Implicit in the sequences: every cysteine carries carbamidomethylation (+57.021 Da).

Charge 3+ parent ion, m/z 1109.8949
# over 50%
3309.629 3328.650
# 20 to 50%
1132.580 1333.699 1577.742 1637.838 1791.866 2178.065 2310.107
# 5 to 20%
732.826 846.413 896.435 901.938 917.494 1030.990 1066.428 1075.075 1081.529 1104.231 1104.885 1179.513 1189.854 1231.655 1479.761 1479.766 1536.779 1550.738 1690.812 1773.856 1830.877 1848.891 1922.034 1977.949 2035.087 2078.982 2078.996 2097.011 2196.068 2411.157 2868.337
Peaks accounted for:
| m/z | ion |
|---|---|
| 917.494 | y8 |
| 1132.580 | y10 +NT |
| 1231.655 | y11 +V |
| 1479.766 | y13 +FT |
| 1536.779 | y14 +G |
| 1637.838 | y15 +T |
| 1075.075 | y20^2 |
| 1066.428 | b10 |
| 1179.513 | b11 +L |
| 732.826 | b14^2 +DIG |
| 1577.742 | b15 +L |
| 1690.812 | b16 +L |
| 1791.866 | b17 +T |
| 896.435 | b17^2 |
| 1848.891 | b18 +G |
| 2097.011 | b20 +FT |
| 2196.068 | b21 +V |
| 2310.107 | b22 +N |
| 2411.157 | b23 +T |
| 2868.337 | b27 |
| 1773.856 | b17-18 |
| 1830.877 | b18-18 |
| 1977.949 | b19-18 |
| 2078.996 | b20-18 |
| 2178.065 | b21-18 |
Ranked matches:
1. DKDSDASM[Oxidation]SILDIGLLTGFTVNTNDLDLLSK	0.90
Modified residues: oxidation on M8 | Backbone bonds with an ion: 12 of 30 | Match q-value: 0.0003 | Order not shown by the fragments: D1-I10, D12-G14, F19-T20, N24-D27, L28-K31

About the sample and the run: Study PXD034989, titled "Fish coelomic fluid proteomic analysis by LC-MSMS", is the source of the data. Cleaved with trypsin. The measurements were made on timsTOF Pro.